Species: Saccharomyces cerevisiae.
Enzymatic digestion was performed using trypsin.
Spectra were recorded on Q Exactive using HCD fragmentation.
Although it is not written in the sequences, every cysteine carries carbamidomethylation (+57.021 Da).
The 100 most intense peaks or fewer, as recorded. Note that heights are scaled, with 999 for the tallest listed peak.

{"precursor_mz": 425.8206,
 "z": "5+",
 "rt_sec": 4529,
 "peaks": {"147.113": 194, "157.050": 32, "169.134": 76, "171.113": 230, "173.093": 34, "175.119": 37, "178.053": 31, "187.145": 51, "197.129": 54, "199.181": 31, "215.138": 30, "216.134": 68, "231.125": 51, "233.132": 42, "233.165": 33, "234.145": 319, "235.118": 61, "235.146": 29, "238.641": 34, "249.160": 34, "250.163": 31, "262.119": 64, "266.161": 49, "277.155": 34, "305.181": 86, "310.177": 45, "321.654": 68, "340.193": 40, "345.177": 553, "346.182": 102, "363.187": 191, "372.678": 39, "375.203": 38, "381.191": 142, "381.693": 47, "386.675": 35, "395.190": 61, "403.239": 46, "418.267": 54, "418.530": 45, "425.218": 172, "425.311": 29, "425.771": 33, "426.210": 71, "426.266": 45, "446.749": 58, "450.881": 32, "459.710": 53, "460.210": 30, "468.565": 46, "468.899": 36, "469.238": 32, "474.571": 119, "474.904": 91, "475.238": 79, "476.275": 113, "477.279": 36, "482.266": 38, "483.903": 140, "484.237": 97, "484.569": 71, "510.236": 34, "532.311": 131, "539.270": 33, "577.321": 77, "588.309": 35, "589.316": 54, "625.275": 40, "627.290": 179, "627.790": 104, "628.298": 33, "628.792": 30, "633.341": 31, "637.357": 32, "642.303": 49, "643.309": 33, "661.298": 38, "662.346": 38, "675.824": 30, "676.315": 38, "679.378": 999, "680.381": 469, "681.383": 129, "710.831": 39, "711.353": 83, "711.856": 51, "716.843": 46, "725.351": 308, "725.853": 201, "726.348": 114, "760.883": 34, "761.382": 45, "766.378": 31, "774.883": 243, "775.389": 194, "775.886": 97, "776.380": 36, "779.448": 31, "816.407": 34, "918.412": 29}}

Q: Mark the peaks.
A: y1 +K at 147.113; y2 +S at 234.145; y3 +E at 363.187; y4 +I at 476.275; y4^2 at 238.641; y5 +T at 577.321; b2 +KH at 266.161; b5 +FND at 642.303; b5^2 at 321.654; b6^2 +F at 395.190; b7 +E at 918.412; b7^2 at 459.710; b8^2 +T at 510.236; b10^2 +PH at 627.290; b10^3 at 418.530; b11^2 +P at 675.824; b11^3 at 450.881; b12^2 +V at 725.351; b12^3 at 483.903; b13^2 +V at 774.883; b15^3 +TI at 588.309; y2-H2O at 216.134; y3-H2O at 345.177; y3-H2O^2 at 173.093; b5-NH3 at 625.275; b6-NH3^2 at 386.675; b12-NH3^2 at 716.843; b13-NH3^2 at 766.378; b14-H2O^2 at 816.407; internal PV-CO at 169.134; internal TI-CO at 187.145; internal PV at 197.129; internal TI at 215.138; internal PH at 235.118; internal FN at 262.119; y2 M+1 at 235.146; y3-H2O M+1 at 346.182; b7^2 M+1 at 460.210; y4 M+1 at 477.279; b12^3 M+1 at 484.237; b12^3 M+2 at 484.569; b10^2 M+1 at 627.790; b5 M+1 at 643.309; b12^2 M+1 at 725.853; b12^2 M+2 at 726.348; b13^2 M+1 at 775.389; b13^2 M+2 at 775.886

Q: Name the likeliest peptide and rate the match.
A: KHFNDFETPHPVVTIESK (prob. 99%)
Looks chimeric with: AVFNLASK (2+, m/z 425.25): b2 at 171.113; y3 at 305.181; y4 at 418.267; y5 at 532.311; y6 at 679.378